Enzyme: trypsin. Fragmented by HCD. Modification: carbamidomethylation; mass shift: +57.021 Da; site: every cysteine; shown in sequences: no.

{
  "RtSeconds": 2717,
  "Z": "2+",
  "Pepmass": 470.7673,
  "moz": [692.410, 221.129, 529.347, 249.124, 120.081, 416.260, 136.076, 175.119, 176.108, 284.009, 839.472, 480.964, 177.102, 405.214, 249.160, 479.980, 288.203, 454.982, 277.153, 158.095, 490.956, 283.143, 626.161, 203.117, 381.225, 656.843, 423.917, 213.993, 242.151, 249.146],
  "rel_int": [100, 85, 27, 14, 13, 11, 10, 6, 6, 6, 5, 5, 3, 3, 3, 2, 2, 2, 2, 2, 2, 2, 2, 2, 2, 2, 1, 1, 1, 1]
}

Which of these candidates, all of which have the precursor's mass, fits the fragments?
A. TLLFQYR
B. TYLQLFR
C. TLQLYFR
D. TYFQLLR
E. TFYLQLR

E, which is TFYLQLR.

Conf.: 99%
What each peak is: {"y1": 175.119, "y2": 288.203, "y3": 416.260, "y4": 529.347, "y5": 692.410, "y6": 839.472, "b2": 249.124, "y1-NH3": 158.095, "a2": 221.129, "internal LQ": 242.151, "internal YL-CO": 249.160, "internal YL": 277.153, "internal YLQ": 405.214, "imm. F": 120.081, "imm. Y": 136.076}